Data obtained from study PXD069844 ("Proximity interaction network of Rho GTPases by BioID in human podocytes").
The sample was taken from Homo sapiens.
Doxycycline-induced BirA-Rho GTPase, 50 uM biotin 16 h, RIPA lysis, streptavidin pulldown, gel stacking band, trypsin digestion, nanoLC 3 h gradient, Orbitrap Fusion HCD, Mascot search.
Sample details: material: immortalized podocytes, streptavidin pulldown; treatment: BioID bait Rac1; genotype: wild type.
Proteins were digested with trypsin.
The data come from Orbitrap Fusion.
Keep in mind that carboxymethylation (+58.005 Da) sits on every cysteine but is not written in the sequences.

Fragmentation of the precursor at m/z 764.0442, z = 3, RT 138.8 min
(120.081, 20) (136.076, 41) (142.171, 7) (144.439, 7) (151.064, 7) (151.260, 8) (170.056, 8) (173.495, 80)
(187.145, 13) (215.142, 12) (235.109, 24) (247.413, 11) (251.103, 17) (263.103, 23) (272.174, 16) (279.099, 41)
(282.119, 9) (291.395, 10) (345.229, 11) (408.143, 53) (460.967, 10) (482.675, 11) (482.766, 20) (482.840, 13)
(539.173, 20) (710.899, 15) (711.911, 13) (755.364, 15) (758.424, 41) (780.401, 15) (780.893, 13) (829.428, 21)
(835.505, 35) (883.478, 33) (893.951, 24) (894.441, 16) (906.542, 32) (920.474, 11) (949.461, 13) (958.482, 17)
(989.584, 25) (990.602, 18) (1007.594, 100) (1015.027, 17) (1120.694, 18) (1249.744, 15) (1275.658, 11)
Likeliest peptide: DFLQEVCLRPSADPIFEPR
Estimated confidence: 90%
Modifications: only the fixed ones; Formula: C102H156N26O32S; Mass error: +0.4 ppm; Share of listed intensity explained: 18%; From protein: Bromodomain adjacent to zinc finger domain protein 2A (BAZ2A, Q9UIF9); Order taken from the database: D1-F2, L3-Q4, V6-D13, P14-E17, P18-R19
Fragment ions:
120.081 F immonium
235.109 a2
263.103 b2
272.174 y2
758.424 y6
829.428 y14(2+)
893.951 y15(2+)
949.461 y16-NH3(2+)
Another precursor seems to contribute: YDEITATYLLLGR [z=2] - b2 279.099, y3 345.229, b3 408.143, y7 835.505, y8 906.542, y9 1007.594